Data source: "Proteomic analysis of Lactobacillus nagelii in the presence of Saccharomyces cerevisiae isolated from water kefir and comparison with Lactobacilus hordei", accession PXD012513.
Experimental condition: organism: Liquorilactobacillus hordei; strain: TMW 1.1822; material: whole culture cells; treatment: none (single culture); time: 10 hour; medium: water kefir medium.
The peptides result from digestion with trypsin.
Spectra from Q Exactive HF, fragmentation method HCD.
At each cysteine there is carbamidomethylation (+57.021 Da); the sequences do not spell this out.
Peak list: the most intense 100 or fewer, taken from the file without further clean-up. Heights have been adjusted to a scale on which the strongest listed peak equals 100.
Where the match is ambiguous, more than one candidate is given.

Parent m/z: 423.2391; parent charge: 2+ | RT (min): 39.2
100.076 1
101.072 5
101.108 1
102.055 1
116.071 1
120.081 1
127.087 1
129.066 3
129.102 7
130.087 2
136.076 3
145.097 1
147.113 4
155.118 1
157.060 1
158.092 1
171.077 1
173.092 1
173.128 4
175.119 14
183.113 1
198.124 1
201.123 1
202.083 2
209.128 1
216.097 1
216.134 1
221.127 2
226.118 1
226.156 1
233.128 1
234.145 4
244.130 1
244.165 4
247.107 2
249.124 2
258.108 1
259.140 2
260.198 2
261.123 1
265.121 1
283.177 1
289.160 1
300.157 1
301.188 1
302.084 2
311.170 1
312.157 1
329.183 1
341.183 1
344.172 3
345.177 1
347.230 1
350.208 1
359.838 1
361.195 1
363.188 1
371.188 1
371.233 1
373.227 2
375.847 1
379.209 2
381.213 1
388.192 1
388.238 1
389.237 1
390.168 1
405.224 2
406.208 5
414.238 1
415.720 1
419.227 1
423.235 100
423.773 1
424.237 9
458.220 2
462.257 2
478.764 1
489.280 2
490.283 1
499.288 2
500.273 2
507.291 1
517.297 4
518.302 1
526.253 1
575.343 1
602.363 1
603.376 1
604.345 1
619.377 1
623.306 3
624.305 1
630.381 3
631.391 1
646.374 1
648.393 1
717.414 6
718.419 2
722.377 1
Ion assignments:
y1 +K: 147.11
y2 +I: 260.20
y3 +E: 389.24
y4 +Q: 517.30
y5 +L: 630.38
y6 +S: 717.41
b2 +GA: 129.07
b3 +S: 216.10
b4 +L: 329.18
y1-H2O: 129.10
y1-NH3: 130.09
y3-H2O: 371.23
y4-H2O: 499.29
y4-NH3: 500.27
y6-H2O 2+: 350.21
b4-H2O: 311.17
a2: 101.07
a4: 301.19
prec-H2O 2+: 414.24
Imm-K: 101.11
Imm-E: 102.06
y4 isotope: 518.30
y5 isotope: 631.39
y6 isotope: 718.42
ID: GASLQEIK, probability 0.99
Error: -2.1 ppm | Bonds covered: 6 of 7 | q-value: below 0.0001